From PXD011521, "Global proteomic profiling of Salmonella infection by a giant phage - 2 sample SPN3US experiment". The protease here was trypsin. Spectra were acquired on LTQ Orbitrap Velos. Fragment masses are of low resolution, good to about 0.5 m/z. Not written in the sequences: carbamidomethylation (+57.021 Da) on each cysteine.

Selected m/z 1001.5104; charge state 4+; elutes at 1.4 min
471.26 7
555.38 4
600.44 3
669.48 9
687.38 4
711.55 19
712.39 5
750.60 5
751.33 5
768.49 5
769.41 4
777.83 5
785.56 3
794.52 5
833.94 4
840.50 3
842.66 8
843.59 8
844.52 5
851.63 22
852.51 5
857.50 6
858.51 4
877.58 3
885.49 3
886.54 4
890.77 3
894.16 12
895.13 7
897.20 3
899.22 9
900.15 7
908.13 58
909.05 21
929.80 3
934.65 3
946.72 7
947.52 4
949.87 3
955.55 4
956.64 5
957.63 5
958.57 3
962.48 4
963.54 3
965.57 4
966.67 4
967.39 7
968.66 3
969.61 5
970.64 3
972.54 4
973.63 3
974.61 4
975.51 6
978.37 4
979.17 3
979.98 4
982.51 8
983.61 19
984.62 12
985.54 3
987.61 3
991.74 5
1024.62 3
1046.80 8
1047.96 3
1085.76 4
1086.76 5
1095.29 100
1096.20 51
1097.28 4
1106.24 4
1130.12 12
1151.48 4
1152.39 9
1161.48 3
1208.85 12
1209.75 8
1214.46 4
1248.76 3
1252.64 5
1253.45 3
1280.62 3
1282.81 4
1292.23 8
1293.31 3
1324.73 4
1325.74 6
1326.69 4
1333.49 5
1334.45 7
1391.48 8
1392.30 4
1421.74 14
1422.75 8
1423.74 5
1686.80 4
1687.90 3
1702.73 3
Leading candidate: LFNNKPEEHLDYSNIPTVVFSHPPIGTVGLSEPQAR [99%]
Modifications: none | Elemental formula: C181H276N48O55 | Calculated monoisotopic mass: 4002.0276 Da | Precursor error: -3.8 ppm | Share of listed intensity explained: 40% | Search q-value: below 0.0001 | Order not shown by the fragments: L1-E7, H9-L10, Y12-S13, P16-H22, P24-V28, G29-L30, S31-R36
Fragment annotation:
669.48  b11++
687.38  y6+
711.55  y14++
843.59  b7+
844.52  b7+ 13C
851.63  b14++
857.50  y8+
858.51  y8+ 13C
894.16  b23+++
899.22  b15-H2O++
908.13  b15++
972.54  b8+
1095.29  y21++
1208.85  y23++
1324.73  y13+
1391.48  y26++
1421.74  y14+
1422.75  y14+ 13C